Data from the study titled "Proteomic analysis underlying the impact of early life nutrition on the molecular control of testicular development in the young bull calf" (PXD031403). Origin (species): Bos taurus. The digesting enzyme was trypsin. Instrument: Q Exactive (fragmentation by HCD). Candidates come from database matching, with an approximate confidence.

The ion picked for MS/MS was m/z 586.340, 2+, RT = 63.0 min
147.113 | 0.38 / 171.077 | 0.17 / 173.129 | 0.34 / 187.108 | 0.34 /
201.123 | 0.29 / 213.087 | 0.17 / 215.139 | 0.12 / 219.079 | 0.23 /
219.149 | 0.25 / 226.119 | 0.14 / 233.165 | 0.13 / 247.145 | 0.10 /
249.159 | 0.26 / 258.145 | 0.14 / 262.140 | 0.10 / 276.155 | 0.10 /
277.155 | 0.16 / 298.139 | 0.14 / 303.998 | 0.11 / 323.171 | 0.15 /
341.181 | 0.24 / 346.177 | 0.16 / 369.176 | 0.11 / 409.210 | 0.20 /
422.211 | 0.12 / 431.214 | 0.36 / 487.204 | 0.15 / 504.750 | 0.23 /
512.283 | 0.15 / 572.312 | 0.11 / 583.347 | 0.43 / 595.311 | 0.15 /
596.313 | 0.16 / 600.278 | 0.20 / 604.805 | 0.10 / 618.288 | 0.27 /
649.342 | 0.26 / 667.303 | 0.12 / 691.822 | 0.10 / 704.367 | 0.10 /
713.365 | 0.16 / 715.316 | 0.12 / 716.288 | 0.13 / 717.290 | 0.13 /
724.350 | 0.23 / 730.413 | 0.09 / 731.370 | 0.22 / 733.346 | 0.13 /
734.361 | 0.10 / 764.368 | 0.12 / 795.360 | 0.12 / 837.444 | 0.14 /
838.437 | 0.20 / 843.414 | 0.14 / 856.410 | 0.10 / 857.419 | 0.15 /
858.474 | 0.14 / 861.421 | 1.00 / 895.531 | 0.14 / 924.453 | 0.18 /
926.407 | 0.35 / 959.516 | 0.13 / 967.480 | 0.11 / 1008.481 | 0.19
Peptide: LYAQIPPIEK (highly likely, 90%)
Mods: none
Calculated mass: 1170.6649 Da
Explained intensity: 14%
Protein match: Dynein axonemal light chain 1 (DNAL1, Q2KID4)
Order not fixed by the main ion series: L1-Y2, A3-I5, P6-I8
Peaks accounted for: 583.347 y5; 147.113 y1; 249.159 a2; 277.155 b2; 258.145 y2-H2O; 895.531 y8; 572.312 b5-NH3; 276.155 y2